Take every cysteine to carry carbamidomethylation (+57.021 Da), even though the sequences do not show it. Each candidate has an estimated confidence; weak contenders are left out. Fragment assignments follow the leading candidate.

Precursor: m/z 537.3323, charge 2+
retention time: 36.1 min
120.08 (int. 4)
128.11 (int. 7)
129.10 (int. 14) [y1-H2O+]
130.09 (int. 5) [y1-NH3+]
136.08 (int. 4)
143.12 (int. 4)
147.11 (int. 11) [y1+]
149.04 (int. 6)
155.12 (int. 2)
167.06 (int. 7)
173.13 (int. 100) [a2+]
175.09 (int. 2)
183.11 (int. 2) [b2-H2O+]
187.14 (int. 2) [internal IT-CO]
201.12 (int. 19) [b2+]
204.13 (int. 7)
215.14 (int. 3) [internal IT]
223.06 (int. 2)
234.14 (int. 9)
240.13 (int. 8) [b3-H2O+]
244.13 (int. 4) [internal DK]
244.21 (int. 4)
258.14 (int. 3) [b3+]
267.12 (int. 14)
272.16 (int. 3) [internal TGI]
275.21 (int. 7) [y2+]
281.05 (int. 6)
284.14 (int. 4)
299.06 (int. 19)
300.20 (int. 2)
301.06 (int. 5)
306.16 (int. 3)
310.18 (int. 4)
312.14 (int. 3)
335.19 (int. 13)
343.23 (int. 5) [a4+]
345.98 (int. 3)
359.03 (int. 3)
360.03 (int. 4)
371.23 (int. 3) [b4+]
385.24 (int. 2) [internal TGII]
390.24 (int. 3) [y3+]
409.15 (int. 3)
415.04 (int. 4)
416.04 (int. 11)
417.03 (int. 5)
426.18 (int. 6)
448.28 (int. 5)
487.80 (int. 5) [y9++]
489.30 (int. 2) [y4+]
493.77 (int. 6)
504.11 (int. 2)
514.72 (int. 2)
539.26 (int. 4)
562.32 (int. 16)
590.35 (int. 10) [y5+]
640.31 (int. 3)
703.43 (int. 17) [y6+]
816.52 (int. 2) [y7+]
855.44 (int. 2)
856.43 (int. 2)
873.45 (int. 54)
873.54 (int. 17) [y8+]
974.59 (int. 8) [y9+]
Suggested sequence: VTGIITVDKK, very high
Modifications: none
Molecular formula: C48H88N12O15
Calculated monoisotopic mass: 1072.6492 Da
Precursor error: +0.8 ppm
Intensity explained: 49%
Bond coverage: 9 of 9
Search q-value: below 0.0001
Measured neutral mass: 1072.650 Da
Order not fixed by the main ion series: none

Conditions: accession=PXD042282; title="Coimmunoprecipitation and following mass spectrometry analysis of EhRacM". The sample comes from Entamoeba histolytica HM-1:IMSS. Sample details: strain: HM-1:IMSS; material: trophozoites; genotype: HA-EhRacM overexpression; treatment: DSP crosslinking; medium: BIS medium; extract: anti-HA co-immunoprecipitation eluate. Protein digestion was performed with trypsin. The data come from Orbitrap Fusion Lumos.